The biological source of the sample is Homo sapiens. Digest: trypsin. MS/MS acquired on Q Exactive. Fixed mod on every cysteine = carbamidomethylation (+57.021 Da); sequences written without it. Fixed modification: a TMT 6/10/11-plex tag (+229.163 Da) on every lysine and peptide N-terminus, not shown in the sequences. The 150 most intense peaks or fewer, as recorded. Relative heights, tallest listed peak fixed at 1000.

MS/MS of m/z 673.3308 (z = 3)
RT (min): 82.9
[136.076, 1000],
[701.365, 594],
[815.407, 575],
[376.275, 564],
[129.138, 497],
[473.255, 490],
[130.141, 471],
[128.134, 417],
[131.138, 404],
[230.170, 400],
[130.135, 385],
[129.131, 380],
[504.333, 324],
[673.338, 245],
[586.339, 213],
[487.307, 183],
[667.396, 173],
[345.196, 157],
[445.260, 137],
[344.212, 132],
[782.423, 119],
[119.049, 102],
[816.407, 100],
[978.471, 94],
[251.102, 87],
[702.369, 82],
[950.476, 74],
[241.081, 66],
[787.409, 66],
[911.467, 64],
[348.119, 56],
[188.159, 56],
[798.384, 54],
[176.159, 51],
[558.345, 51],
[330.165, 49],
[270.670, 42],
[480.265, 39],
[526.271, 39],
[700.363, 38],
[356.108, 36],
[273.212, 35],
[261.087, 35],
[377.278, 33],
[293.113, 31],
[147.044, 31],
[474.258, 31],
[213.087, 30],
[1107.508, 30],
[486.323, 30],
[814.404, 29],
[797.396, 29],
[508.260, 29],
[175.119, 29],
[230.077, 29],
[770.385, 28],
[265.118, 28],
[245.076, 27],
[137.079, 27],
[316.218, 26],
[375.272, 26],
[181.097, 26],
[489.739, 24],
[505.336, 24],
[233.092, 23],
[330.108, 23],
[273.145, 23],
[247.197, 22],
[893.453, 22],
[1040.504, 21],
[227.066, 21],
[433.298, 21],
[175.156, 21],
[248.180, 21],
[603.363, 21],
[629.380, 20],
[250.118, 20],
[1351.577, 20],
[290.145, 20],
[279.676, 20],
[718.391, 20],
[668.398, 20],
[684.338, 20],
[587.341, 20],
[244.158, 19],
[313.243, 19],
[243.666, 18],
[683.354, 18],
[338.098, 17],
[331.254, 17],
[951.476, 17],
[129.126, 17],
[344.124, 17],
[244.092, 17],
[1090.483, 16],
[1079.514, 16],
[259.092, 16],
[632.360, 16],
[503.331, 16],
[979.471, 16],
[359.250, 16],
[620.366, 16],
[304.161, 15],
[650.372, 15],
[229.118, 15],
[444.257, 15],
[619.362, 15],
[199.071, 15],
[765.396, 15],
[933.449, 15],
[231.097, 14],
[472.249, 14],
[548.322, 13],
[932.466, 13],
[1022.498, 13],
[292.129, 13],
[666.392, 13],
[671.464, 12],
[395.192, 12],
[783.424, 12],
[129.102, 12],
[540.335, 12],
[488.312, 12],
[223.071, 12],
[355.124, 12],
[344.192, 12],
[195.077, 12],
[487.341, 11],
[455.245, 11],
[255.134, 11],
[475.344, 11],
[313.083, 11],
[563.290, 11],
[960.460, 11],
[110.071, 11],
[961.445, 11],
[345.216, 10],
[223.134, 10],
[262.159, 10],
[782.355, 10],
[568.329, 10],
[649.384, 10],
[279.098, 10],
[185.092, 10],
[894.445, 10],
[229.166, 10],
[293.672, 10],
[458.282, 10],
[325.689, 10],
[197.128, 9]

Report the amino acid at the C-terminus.
Lysine [K].

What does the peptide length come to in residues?
A total of 12 residues.

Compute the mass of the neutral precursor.
2016.971 Da. Working: subtract the proton mass 1.00728 from the m/z, then multiply by 3.

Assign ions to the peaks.
128.134 reporter ion, 129.126 reporter ion, 129.131 reporter ion, 129.138 reporter ion, 130.135 reporter ion, 130.141 reporter ion, 131.138 reporter ion, 136.076 imm. Y, 137.079 imm. Y isotope, 227.066 internal ED-18, 229.118 internal ID, 230.077 internal DN, 230.170 whole tag, 231.097 internal EE-28, 241.081 internal EE-18, 244.158 y2-17^2+, 245.076 internal ED, 251.102 internal DY-28, 259.092 internal EE, 265.118 internal YE-28, 279.098 internal DY, 292.129 internal YQ, 293.113 internal YE, 316.218 a1, 325.689 y3-17^2+, 344.212 b1, 345.216 b1 isotope, 359.250 y1-17, 376.275 y1, 377.278 y1 isotope, 445.260 a2, 455.245 b2-18, 473.255 b2, 474.258 b2 isotope, 486.323 y2-18, 487.307 y2-17, 488.312 y2-17 isotope, 504.333 y2, 505.336 y2 isotope, 558.345 a3, 568.329 b3-18, 586.339 b3, 587.341 b3 isotope, 649.384 y3-18, 650.372 y3-17, 667.396 y3, 668.398 y3 isotope, 683.354 b4-18, 684.338 b4-17, 701.365 b4, 702.369 b4 isotope, 765.396 y4-17, 782.423 y4, 783.424 y4 isotope, 787.409 a5, 797.396 b5-18, 798.384 b5-17, 815.407 b5, 816.407 b5 isotope, 893.453 y5-18, 894.445 y5-17, 911.467 y5, 950.476 a6, 951.476 a6 isotope, 960.460 b6-18, 961.445 b6-17, 978.471 b6, 979.471 b6 isotope, 1022.498 y6-18, 1040.504 y6, 1079.514 a7, 1090.483 b7-17, 1107.508 b7, 1351.577 b9

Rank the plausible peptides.
1. NEIDNYEEDYQK (confidence 99%)

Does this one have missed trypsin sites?
No missed sites.

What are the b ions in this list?
b1, b2, b3, b4, b5, b6, b7 and b9.

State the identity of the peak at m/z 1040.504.
m/z 1040.504 is assigned as y6, that is, the last 6 residues (EEDYQK), charge 1+.